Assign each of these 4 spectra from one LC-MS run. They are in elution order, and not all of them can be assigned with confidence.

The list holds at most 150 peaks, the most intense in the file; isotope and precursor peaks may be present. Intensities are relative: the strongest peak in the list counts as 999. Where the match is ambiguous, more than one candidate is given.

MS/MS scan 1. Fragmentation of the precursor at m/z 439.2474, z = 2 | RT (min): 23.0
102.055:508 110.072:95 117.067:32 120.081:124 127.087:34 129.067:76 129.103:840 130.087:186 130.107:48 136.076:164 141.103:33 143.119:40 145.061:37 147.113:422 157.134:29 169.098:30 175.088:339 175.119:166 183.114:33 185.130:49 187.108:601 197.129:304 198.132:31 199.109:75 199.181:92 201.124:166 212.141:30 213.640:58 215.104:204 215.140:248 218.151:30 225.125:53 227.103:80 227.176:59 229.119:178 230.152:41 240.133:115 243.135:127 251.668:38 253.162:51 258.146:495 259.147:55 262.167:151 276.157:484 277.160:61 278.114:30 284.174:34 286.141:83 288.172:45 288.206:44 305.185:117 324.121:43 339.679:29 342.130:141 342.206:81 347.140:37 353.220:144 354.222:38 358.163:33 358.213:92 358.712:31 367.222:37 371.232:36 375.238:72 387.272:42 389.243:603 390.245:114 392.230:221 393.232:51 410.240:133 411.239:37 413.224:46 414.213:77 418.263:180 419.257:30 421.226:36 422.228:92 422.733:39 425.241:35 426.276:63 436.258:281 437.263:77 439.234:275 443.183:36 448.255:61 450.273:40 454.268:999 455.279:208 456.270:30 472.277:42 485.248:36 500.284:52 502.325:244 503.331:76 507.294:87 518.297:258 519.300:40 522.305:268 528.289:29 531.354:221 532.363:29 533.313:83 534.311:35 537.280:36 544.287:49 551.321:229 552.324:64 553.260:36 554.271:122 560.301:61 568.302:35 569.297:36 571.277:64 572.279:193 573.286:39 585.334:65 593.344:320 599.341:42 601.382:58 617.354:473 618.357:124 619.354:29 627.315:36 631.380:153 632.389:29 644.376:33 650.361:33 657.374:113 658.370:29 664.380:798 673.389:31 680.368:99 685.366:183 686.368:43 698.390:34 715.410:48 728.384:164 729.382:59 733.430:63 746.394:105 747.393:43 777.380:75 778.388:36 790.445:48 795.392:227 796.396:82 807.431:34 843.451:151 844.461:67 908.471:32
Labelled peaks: y1-H2O = 129.103, y1 = 147.113, y5 = 531.354, y1-NH3 = 130.087, y4 = 418.263, y2-NH3 = 201.124, y3 = 305.185, y6-H2O²⁺ = 358.213, y6 = 733.430, y6-H2O = 715.410, y7 = 790.445, y1-H2O 13C = 130.107, y6²⁺ = 367.222, b2 = 145.061, b3 = 347.140, a2 = 117.067, y6-H2O²⁺ 13C = 358.712, y2 = 218.151
Candidate sequences:
1. SGW(+15.99)LLSAK | low

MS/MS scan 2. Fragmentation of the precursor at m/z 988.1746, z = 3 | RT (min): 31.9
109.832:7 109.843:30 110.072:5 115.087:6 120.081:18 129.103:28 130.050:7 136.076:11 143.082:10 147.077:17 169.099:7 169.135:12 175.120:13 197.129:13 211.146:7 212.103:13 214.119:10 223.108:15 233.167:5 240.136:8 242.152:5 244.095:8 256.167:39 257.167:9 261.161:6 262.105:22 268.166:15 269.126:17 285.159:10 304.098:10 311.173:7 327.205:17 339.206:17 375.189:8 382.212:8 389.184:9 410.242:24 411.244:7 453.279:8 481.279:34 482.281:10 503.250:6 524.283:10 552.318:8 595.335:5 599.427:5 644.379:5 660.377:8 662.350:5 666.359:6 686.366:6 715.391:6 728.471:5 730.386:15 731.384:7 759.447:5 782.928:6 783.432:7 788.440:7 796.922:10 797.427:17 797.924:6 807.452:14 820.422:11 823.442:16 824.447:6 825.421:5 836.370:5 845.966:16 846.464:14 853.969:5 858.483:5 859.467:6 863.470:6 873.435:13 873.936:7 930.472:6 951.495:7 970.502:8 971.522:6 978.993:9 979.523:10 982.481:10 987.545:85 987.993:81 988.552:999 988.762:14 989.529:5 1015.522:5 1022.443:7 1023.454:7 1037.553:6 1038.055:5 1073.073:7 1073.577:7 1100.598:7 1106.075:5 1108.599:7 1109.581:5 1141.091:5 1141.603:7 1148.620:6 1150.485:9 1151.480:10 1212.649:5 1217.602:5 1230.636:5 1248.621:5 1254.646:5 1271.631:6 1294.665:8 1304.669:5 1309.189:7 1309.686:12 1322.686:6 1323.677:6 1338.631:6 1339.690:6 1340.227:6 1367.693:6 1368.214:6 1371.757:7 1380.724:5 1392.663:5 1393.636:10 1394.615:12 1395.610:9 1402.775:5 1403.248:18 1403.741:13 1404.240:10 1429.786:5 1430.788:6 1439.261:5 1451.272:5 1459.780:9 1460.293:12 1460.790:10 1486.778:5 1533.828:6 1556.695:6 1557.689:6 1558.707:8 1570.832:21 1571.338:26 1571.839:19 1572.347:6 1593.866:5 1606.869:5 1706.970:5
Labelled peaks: y2 = 262.105, y1 = 147.077, b7 = 823.442, b15²⁺ = 845.966, b15²⁺ 13C = 846.464, imm. Y = 136.076, b13-NH3 13C = 1460.790, b13-NH3 = 1459.780, y3 = 375.189, y2-H2O = 244.095, b6 = 660.377, b20²⁺ 13C = 1073.577, y1-NH3 = 130.050, b20²⁺ = 1073.073, b21²⁺ = 1108.599, b14²⁺ = 788.440, b12-NH3²⁺ = 666.359, b7 13C = 824.447, b19²⁺ = 1037.553, y4 = 503.250, b10 = 1148.620, b7-CH4SO = 759.447, b19²⁺ 13C = 1038.055
Candidate sequences:
1. KTM(+15.99)VLAYPLDLSKVDPNTAAANEQLDQ as its M+1 isotope | low
2. KTM(+15.99)VLAYPLDLSKVDPNTAAAN(+0.98)EQLDQ | low
Either deamidation, or the instrument picked a heavier isotope.

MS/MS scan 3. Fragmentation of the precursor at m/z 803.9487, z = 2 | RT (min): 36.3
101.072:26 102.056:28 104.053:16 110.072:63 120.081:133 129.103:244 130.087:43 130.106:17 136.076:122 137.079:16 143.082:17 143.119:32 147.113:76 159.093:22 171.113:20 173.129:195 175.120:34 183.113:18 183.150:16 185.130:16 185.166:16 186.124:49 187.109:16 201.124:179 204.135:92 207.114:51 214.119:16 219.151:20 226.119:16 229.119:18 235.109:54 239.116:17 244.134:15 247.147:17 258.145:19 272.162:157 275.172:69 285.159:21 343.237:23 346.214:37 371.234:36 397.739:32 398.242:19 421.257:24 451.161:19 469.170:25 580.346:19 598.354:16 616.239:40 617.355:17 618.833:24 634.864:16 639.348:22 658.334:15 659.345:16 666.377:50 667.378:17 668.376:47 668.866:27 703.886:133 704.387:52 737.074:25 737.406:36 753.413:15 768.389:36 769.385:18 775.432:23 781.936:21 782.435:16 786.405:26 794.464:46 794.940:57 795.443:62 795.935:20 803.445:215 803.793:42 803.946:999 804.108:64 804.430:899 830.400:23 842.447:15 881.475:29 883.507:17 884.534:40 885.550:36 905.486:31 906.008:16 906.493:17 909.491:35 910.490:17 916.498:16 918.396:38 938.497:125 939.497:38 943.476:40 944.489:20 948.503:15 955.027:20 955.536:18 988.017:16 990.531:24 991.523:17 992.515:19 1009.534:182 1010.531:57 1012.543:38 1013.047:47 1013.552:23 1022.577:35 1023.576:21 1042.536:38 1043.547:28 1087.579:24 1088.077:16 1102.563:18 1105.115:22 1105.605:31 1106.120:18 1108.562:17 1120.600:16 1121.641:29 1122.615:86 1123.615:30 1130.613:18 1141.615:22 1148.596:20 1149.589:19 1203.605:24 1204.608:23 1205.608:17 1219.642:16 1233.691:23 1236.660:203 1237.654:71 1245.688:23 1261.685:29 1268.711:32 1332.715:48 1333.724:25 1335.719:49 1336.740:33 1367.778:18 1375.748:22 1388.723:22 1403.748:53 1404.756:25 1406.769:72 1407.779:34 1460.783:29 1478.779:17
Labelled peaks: precursor²⁺ = 803.946, y1-H2O = 129.103, y13 = 1236.660, a2 = 173.129, y11 = 1009.534, b2 = 201.124, b3 = 272.162, y15²⁺ = 703.886, y10 = 938.497, y2 = 204.135, y12 = 1122.615, y1 = 147.113, y15 = 1406.769, y13 13C = 1237.654, y3 = 275.172, precursor-H2O²⁺ 13C = 795.443, y11 13C = 1010.531, precursor-H2O²⁺ = 794.940, b15 = 1403.748, y15²⁺ 13C = 704.387, y2-H2O = 186.124, y14 = 1335.719, b14 = 1332.715, y14²⁺ = 668.376, y1-NH3 = 130.087, y10 13C = 939.497, y4 = 346.214, y8 = 768.389, b4 = 371.234, y15 13C = 1407.779, int VA-CO = 143.119, y12 13C = 1123.615, b16 = 1460.783, y9 = 881.475, b13 = 1261.685, b14 13C = 1333.724, b15 13C = 1404.756, y13²⁺ = 618.833, b10 = 990.531, a4 = 343.237, a13 = 1233.691, int AVN = 285.159, b12 = 1148.596, int VA = 171.113, b12 13C = 1149.589, b6-H2O = 580.346, y3-NH3 = 258.145, int AVNL = 398.242, y11-NH3 = 992.515, b2-H2O = 183.113, int AA = 143.082, y1-H2O 13C = 130.106, b6 = 598.354, y2-NH3 = 187.109, int VN = 214.119, y13-NH3 = 1219.642, int LA = 185.130, a12 = 1120.600, y16²⁺ = 753.413
Candidate sequences:
1. TVAVNLAGIEGTLAAGK and a sodium ion in place of a proton (+21.982 Da), position not fixed by the fragments | high

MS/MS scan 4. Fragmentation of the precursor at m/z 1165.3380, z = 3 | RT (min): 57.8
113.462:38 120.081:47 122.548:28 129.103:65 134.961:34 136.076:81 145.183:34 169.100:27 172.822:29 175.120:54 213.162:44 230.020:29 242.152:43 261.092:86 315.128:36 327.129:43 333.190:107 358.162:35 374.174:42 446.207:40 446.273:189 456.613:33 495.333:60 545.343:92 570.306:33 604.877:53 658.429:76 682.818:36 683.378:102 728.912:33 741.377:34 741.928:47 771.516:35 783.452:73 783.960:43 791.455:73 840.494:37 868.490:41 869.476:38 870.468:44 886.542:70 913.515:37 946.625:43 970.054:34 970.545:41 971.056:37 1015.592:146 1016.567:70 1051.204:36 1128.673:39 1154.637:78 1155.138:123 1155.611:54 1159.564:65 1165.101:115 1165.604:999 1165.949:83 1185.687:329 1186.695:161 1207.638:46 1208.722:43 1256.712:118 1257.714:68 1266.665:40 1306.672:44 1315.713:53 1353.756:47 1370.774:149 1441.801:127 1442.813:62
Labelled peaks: y11 = 1185.687, y4 = 446.273, y11 13C = 1186.695, y13 = 1370.774, y9 = 1015.592, y14 = 1441.801, b21²⁺ 13C = 1155.138, y12 = 1256.712, y3 = 333.190, b6 = 683.378, y5 = 545.343, b2 = 261.092, imm. Y = 136.076, b21²⁺ = 1154.637, y6 = 658.429, b14²⁺ = 791.455, y8 = 886.542, y12 13C = 1257.714, y14 13C = 1442.813, int PVLGK = 495.333, y1 = 175.120, y13-NH3 = 1353.756, b13²⁺ = 741.928, int VL = 213.162, int IQ = 242.152, b3 = 374.174, b8 = 868.490, y10 = 1128.673, int IED = 358.162, y7 = 771.516, b17²⁺ = 970.054, b5 = 570.306
Candidate sequences:
1. EMLPVLGKPIIQYVIEDLANAGIEDILVITGR as its M+1 isotope | high
Cleavages seen: 21 of 31

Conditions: The study's record names Nitratidesulfovibrio vulgaris str. Hildenborough and Methanococcus maripaludis S2. Proteins were digested with trypsin. Spectra from Orbitrap Exploris 480, fragmentation method HCD.